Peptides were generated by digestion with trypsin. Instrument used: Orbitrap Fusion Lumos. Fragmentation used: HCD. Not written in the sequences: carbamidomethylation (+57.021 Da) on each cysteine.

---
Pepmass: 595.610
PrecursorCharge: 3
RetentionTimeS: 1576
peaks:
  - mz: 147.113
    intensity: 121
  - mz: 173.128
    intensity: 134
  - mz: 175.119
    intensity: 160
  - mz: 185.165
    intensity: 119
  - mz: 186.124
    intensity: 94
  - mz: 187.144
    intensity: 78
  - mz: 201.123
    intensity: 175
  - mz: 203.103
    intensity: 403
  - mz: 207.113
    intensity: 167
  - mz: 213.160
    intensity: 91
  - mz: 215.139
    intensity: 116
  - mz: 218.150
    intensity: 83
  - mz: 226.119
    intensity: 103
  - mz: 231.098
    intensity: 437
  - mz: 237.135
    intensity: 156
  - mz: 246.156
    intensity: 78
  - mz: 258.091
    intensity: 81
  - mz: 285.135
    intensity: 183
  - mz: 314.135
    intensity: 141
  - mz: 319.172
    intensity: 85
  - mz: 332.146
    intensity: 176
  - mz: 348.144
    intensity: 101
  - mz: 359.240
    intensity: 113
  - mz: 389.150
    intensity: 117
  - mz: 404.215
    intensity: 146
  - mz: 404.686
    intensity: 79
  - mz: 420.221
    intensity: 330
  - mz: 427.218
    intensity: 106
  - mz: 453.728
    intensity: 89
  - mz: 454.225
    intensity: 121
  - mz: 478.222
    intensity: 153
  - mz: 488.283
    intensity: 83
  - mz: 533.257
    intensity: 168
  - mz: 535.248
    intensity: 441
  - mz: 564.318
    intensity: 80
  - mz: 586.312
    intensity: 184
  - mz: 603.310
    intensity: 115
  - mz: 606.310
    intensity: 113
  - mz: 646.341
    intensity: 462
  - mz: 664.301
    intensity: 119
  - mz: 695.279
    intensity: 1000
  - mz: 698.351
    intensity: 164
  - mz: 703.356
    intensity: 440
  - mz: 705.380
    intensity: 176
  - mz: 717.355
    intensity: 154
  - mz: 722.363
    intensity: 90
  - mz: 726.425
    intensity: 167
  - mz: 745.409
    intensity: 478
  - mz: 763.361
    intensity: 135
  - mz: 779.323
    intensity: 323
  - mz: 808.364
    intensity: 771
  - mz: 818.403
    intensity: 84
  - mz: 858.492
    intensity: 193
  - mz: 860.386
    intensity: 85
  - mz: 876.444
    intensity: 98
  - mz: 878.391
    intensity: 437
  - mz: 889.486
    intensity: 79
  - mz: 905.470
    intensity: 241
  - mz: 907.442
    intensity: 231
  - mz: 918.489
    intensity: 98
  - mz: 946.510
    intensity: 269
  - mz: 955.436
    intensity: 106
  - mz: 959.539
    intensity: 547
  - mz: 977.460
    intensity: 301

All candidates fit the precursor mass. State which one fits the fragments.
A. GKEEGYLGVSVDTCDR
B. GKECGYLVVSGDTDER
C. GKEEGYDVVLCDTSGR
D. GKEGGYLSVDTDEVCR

GKEEGYDVVLCDTSGR, option C.

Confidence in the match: firm, 99%
Labelled peaks:
y1 175.119
y3 319.172
y4 420.221
y5 535.248
y6 695.279
y6^2 348.144
y7 808.364
y7^2 404.686
y8^2 454.225
b2 186.124
b6 664.301
b7 779.323
b8 878.391
b9 977.460
b8-18 860.386
int(LCD) 389.150
Apparently also in the isolation window: TETLVLEGEAK [z=2] - y1 147.113, y2 218.150, b2 231.098, b3 332.146, y4 404.215, y5 533.257, y6 646.341, y7 745.409, y8 858.492, y9 959.539